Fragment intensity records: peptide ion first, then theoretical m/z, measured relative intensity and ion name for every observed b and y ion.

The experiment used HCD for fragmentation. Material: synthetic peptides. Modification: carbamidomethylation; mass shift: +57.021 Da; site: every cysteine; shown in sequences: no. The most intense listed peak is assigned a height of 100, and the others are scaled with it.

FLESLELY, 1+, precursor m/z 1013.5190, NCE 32
182.081 13 y1
261.160 100 b2
295.165 17 y2
390.202 67 b3
477.234 51 b4
590.318 26 b5
719.361 22 b6

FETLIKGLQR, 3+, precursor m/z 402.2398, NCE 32
175.119 19 y1
277.118 13 b2
301.193 13 y5(2+)
303.178 6 y2
357.735 7 y6(2+)
378.166 4 b3
414.277 4 y7(2+)
416.262 4 y3
464.801 10 y8(2+)
473.283 100 y4
529.322 4 y9(2+)
601.378 87 y5
714.462 55 y6
827.546 10 y7

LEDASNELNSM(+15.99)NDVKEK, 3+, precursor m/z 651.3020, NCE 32
147.113 22 y1
243.134 96 b2
276.155 26 y2
358.161 38 b3
404.250 40 y3
429.198 6 b4
440.216 2 y7(2+)
483.732 9 y8(2+)
503.319 25 y4
516.230 2 b5
540.753 9 y9(2+)
597.295 11 y10(2+)
618.346 10 y5
630.273 10 b6
661.816 9 y11(2+)
718.838 18 y12(2+)
732.389 20 y6
759.316 11 b7
762.354 40 y13(2+)
797.872 28 y14(2+)
838.875 5 b15(2+)
855.386 100 y15(2+)
879.424 14 y7
919.907 34 y16(2+)
966.456 28 y8
1080.499 46 y9
1193.583 23 y10
1322.626 7 y11

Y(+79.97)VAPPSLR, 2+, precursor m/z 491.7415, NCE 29
175.119 3 y1
236.648 1 y4(2+)
285.174 32 y5(2+)
320.692 3 y6(2+)
343.105 41 b2
375.235 2 y3
414.142 6 b3
472.288 23 y4
569.341 100 y5
640.378 70 y6
739.446 1 y7

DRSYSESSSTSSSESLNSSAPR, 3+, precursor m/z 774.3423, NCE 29
175.119 20 y1
272.172 65 y2
343.209 23 y3
413.172 7 b7(2+)
430.241 21 y4
517.273 33 y5
522.231 10 b4
609.263 11 b5
631.316 100 y6
738.305 28 b6
744.400 33 y7
825.337 28 b7
831.432 77 y8
912.369 28 b8
960.474 32 y9
999.401 25 b9
1047.506 35 y10
1100.449 21 b10
1134.539 24 y11
1187.481 13 b11
1221.571 19 y12
1274.513 8 b12

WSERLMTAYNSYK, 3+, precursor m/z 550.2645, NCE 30
147.113 16 y1
274.119 2 b2
310.176 13 y2
337.661 2 y5(2+)
373.179 3 y6(2+)
397.208 11 y3
511.251 18 y4
559.262 1 b4
623.816 5 y10(2+)
672.346 4 b5
674.314 32 y5
688.337 22 y11(2+)
731.853 100 y12(2+)
745.352 26 y6
751.840 5 b12(2+)
803.387 5 b6
846.399 21 y7
904.435 1 b7
975.472 1 b8
977.440 3 y8

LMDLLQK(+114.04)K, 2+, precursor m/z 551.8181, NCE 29
147.113 5 y1
245.132 19 b2
360.159 44 b3
372.242 1 y5(2+)
389.251 20 y2
429.756 3 y6(2+)
473.243 9 b4
495.276 12 y7(2+)
517.309 22 y3
586.327 2 b5
630.393 40 y4
743.477 24 y5
858.504 100 y6
956.523 1 b7
989.545 24 y7

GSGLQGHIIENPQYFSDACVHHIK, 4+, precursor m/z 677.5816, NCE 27
145.061 16 b2
147.113 9 y1
202.082 4 b3
260.197 9 y2
315.166 4 b4
397.256 9 y3
432.729 11 y7(2+)
443.225 4 b5
533.759 16 y9(2+)
534.315 7 y4
534.589 100 y13(3+)
553.783 11 b11(2+)
572.603 7 y14(3+)
602.309 7 b12(2+)
607.293 33 y10(2+)
637.305 9 b7
666.339 11 b13(2+)
688.824 58 y11(2+)
750.389 18 b8
752.854 9 y12(2+)
755.701 4 y19(3+)
798.387 16 y20(3+)
801.380 69 y13(2+)
836.081 9 y21(3+)
855.089 22 y22(3+)
858.402 11 y14(2+)
863.473 9 b9
864.451 9 y7
864.921 11 b16(2+)
922.923 9 y15(2+)
979.478 13 y8
992.516 16 b10
1036.007 4 y17(2+)
1066.510 11 y9
1106.559 38 b11
1213.578 9 y10
1376.642 4 y11

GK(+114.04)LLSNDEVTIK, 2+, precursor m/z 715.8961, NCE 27
147.113 10 y1
260.197 7 y2
300.167 39 b2
361.245 22 y3
413.251 48 b3
460.313 7 y4
526.335 30 b4
589.356 7 y5
613.367 6 b5
687.385 17 y11(2+)
704.383 6 y6
727.410 2 b6
818.425 18 y7
842.437 3 b7
905.457 91 y8
971.479 3 b8
1018.542 95 y9
1070.548 9 b9
1131.626 100 y10
1171.595 7 b10
1284.679 5 b11

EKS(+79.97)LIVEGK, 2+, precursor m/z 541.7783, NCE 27
147.113 14 y1
204.134 100 y2
258.145 18 b2
333.177 69 y3
425.143 3 b3
432.245 91 y4
477.257 25 y8(2+)
545.329 50 y5
651.311 6 b5
658.413 27 y6
750.380 3 b6
825.412 45 y7
879.422 8 b7

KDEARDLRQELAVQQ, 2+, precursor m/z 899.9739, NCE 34
147.076 16 y1
244.129 5 b2
275.135 14 y2
374.203 5 y3
492.765 5 b8(2+)
556.794 5 b9(2+)
600.310 7 b5
621.315 21 b10(2+)
677.857 7 b11(2+)
678.373 2 y11(2+)
713.376 23 b12(2+)
713.892 56 y12(2+)
715.337 37 b6
762.910 16 b13(2+)
778.413 100 y13(2+)
826.939 28 b14(2+)
835.926 56 y14(2+)
971.527 5 y8
1084.611 28 y9
1199.638 7 y10